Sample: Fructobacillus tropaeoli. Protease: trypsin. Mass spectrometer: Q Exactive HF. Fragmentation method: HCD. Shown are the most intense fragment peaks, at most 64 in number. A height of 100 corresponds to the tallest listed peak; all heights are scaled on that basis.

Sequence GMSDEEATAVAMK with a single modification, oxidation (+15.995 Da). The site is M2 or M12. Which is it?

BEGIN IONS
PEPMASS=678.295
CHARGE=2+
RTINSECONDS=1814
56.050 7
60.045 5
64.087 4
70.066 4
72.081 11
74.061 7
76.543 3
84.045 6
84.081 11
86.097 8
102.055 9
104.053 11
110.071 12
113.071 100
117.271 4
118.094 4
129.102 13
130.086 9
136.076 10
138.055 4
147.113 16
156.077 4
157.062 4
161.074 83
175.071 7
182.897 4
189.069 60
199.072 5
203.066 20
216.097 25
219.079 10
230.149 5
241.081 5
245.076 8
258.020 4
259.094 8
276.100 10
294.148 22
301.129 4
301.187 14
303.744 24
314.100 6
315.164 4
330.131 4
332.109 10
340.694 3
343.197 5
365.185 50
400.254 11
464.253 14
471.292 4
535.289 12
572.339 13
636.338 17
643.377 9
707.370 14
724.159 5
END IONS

The peptide is GMSDEEATAVAM[Oxidation]K, with the modification on M12. b2 at 189.069, y2 at 294.148 and y3 at 365.185 can be explained by M12 but not by M2.

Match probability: 99%
Fragment ions:
60.045: imm(S)
72.081: imm(V)
74.061: imm(T)
84.045: imm(E-H2O)
84.081: imm(K-NH3)
102.055: imm(E)
104.053: imm(M)
129.102: y1-H2O
130.086: y1-NH3
147.113: y1
161.074: a2
175.071: internal SD-CO
189.069: b2
203.066: internal SD
219.079: internal MS
230.149: y2-CH4SO
241.081: internal EE-H2O
245.076: internal DE
259.094: internal EE
276.100: b3
294.148: y2
301.187: y3-CH4SO
314.100: internal SDE-H2O
330.131: internal EEA
332.109: internal SDE
343.197: internal ATAV
365.185: y3
400.254: y4-CH4SO
464.253: y4
471.292: y5-CH4SO
535.289: y5
572.339: y6-CH4SO
636.338: y6
643.377: y7-CH4SO
707.370: y7